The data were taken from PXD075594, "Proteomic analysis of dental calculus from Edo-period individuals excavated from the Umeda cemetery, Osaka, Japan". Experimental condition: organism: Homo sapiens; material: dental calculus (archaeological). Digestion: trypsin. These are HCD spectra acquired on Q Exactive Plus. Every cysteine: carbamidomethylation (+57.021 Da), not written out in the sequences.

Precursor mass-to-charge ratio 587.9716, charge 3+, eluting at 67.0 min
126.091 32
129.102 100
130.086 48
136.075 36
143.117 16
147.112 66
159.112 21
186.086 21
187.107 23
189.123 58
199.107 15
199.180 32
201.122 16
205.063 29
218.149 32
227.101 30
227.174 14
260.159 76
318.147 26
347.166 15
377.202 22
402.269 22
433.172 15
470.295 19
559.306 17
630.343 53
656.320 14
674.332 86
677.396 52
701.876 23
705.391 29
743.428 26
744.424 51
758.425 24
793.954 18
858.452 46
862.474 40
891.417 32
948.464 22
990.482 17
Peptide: KVTTEDPEGQFQALAK, strong
Chemical formula: C77H124N20O27 | Theoretical neutral mass: 1760.8945 Da | Error: -0.9 ppm | Intensity explained: 37% | Observed mass: 1760.893 Da
Ions assigned:
y1-H2O: 129.102
b6: 674.332
y1: 147.112
y6: 677.396
y1-NH3: 130.086
y8: 862.474
y2: 218.149
y4: 402.269
b5: 559.306
y2-NH3: 201.122
b6-H2O: 656.320